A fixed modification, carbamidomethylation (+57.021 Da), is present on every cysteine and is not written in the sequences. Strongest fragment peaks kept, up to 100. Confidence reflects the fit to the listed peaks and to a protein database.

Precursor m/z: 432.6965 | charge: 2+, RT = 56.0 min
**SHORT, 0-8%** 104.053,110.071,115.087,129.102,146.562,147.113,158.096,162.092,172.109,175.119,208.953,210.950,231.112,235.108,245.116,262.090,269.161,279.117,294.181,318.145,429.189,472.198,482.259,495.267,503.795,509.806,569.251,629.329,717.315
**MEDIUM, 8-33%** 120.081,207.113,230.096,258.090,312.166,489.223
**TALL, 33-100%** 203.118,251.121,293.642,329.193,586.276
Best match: FMPCPGR
Estimated confidence: confident
Calculated monoisotopic mass: 863.3782 Da | Bond coverage: 5 of 6 | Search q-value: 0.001 | Protein's organism: Homo sapiens | Measured neutral mass: 863.378 Da | Peptide ends: one end was not made by the enzyme | Residues the ladder does not order: P5-G6
Identified fragments:
| m/z | ion |
|---|---|
| 175.119 | y1 +R |
| 329.193 | y3 +PG |
| 489.223 | y4 +C |
| 245.116 | y4^2 |
| 586.276 | y5 +P |
| 293.642 | y5^2 |
| 717.315 | y6 +M |
| 279.117 | b2 +FM |
| 312.166 | y3-NH3 |
| 472.198 | y4-NH3 |
| 569.251 | y5-NH3 |
| 251.121 | a2 |
| 230.096 | internal PC-CO |
| 258.090 | internal PC |
| 104.053 | imm M |
| 120.081 | imm F |

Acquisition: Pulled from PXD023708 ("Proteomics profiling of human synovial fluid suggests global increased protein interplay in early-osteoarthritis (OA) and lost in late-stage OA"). The analysed material came from Homo sapiens. Conditions of this sample: material: synovial fluid; clinical group: knee osteoarthritis. Proteins were subjected to digestion with trypsin. The mass spectrometer used was Q Exactive HF-X, with HCD as the fragmentation method.